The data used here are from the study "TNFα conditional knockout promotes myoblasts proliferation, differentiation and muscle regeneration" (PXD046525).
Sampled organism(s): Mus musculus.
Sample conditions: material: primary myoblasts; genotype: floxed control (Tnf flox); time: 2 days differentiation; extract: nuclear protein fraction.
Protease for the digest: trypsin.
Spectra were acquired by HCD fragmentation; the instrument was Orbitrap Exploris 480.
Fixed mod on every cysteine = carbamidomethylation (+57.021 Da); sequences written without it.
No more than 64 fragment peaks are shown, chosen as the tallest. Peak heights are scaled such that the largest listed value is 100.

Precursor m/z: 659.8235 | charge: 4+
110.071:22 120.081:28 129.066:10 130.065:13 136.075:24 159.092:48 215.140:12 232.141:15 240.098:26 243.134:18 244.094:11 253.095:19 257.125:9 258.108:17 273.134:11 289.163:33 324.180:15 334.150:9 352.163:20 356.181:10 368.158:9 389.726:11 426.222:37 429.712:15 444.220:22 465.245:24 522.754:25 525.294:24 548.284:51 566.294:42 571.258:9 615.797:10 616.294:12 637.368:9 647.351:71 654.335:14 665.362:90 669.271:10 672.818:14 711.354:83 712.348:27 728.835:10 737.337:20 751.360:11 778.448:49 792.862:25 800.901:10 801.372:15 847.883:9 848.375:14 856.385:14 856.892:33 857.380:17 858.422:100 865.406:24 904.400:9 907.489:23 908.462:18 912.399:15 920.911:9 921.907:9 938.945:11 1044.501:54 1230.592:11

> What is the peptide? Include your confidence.
HDVITVLEQQENWWFGEVHGGR (high)

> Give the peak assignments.
- y8, 858.422
- b6, 665.362
- y7, 711.354
- b6-H2O, 647.351
- y9, 1044.501
- b5-H2O, 548.284
- b7, 778.448
- imm(W), 159.092
- b5, 566.294
- y4, 426.222
- y3, 289.163
- y14-NH3++, 856.892
- imm(F), 120.081
- internal EQ-H2O, 240.098
- y9++, 522.754
- y13-NH3++, 792.862
- b4, 465.245
- y5, 525.294
- y14++, 865.406
- b8, 907.489
- imm(H), 110.071
- y12++, 737.337
- b3, 352.163
- b2, 253.095
- internal LE, 243.134
- internal EQ, 258.108
- y13++, 801.372
- y8++, 429.712
- b6-H2O++, 324.180
- y2, 232.141
- y6, 654.335
- y14-H2O++, 856.385
- y11++, 672.818
- internal IT, 215.140
- y10++ isotope, 616.294
- y10, 1230.592
- internal EN, 244.094
- b7++, 389.726
- y10++, 615.797
- y12-NH3++, 728.835
- y7++, 356.181
- internal QQ, 257.125
- b3-H2O, 334.150
- a6, 637.368
- y15-H2O++, 920.911

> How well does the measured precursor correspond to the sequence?
The theoretical value, m/z 659.8215, yields a relative error of +3.1 ppm.